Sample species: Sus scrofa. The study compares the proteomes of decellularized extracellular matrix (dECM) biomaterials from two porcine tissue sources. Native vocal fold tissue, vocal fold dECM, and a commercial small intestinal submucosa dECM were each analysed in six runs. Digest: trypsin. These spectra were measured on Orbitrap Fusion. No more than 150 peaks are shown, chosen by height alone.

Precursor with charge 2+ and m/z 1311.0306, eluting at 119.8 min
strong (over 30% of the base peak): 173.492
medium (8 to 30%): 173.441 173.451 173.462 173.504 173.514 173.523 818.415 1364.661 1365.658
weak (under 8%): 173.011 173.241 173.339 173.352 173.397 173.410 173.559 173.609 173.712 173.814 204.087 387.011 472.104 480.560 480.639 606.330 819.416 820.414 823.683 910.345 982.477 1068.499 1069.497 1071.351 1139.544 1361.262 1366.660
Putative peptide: DGSDYEGWC(+58.01)WPGAASYPDFTNPK - 90%
Modified residues: carboxymethylation on C9; Formula: C118H153N27O40S; Bond coverage: 7 of 22; Observed mass: 2620.047 Da; Stretches of unproven order: D1-W8, P11-A13, S15-Y16, P17-D18, F19-K23
Ions assigned:
606.33: y5
818.42: y7
819.42: y7 M+1
820.41: y7 M+2
910.35: b8
1068.50: y9
1069.50: y9 M+1
1071.35: b9
1139.54: y10
1364.66: y13
1365.66: y13 M+1
1366.66: y13 M+2